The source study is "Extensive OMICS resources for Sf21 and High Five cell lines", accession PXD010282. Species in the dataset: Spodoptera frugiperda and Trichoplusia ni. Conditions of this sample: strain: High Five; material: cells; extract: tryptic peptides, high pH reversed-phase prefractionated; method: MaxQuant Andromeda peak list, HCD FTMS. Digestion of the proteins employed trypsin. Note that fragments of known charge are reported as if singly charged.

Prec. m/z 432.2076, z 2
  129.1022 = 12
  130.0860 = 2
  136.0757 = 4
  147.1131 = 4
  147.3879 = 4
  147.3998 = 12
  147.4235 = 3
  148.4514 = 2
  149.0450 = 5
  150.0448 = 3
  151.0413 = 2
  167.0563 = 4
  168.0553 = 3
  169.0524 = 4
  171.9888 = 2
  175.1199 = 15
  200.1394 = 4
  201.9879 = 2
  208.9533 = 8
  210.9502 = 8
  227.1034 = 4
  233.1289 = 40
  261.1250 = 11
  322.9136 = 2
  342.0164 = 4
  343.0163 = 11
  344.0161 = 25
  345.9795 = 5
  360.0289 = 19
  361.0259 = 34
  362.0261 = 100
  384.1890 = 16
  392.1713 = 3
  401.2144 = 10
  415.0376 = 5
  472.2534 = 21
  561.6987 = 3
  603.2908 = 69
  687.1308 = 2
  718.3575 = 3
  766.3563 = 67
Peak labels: [(175.1199, "y1 +R"), (401.2144, "y3 +PE"), (472.2534, "y4 +A"), (603.2908, "y5 +M"), (766.3563, "y6 +Y"), (261.1250, "b2 +PY"), (392.1713, "b3 +M"), (384.1890, "y3-NH3"), (233.1289, "a2"), (227.1034, "int(PE)"), (136.0757, "immonium Y")]
Candidate: PYMAPER - almost certain
Modified residues: none
Formula: C38H58N10O11S
Calculated mass: 862.4007 Da
Precursor error: -0.1 ppm
Matched intensity: 46%
Bond coverage: 5 of 6